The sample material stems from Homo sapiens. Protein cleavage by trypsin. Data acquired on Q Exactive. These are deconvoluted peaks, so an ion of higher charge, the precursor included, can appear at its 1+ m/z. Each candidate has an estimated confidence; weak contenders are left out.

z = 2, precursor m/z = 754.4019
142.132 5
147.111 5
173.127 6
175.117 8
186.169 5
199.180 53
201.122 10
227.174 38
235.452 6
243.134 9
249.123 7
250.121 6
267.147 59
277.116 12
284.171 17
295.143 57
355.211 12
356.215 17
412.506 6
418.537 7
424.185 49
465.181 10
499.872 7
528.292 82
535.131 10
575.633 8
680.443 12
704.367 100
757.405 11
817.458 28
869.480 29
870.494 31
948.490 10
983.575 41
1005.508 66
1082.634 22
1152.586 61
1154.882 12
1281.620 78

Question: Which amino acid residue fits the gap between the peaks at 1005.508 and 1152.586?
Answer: Gap: 147.078 | Match: phenylalanine (F) | Residue mass: 147.068

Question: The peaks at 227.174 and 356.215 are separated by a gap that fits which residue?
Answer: The gap equals 129.041 and corresponds to glutamate (E), which has a residue mass of 129.043.

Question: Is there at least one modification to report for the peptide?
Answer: The answer is no.

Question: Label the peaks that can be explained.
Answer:
175.12: y1
199.18: a2
227.17: b2
243.13: int IE
249.12: int EF-CO
277.12: int EF
356.22: b3
704.37: y6
817.46: y7
948.49: y8
1005.51: y9
1152.59: y10
1281.62: y11

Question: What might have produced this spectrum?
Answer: LIEFGMIPEFVGR
Assignment confidence: secure